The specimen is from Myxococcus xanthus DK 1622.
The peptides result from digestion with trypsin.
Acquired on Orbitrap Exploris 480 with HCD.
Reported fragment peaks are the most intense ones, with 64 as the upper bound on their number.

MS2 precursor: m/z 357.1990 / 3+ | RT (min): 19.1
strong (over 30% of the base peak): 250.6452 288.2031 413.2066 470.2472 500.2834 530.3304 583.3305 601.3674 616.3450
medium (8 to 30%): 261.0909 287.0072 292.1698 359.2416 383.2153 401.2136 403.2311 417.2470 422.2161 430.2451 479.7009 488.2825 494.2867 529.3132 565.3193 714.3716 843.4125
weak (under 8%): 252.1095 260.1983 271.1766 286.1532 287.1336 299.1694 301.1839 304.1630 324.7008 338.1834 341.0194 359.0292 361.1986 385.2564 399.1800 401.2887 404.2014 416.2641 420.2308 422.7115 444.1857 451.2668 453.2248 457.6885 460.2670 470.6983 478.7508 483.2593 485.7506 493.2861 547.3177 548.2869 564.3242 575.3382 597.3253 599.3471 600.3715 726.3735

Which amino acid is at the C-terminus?
Arginine, symbol R.

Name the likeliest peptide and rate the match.
#1 LIEMLSHAR (prob. 0.99)

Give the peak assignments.
292.1698: y(5)++, 338.1834: int. LSH, 383.2153: y(3)+, 413.2066: y(7)-H2O++, 422.2161: y(7)++, 453.2248: y(4)-NH3+, 470.2472: y(4)+, 478.7508: y(8)++, 565.3193: y(5)-H2O+, 583.3305: y(5)+, 714.3716: y(6)+, 843.4125: y(7)+

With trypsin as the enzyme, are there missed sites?
It has none.

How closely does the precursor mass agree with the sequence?
Calculated m/z: 357.1989; error: +0.2 ppm.

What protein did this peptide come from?
Adenylate/guanylate cyclase domain protein (MXAN_4188, Q1D4R0), residues 386 to 394.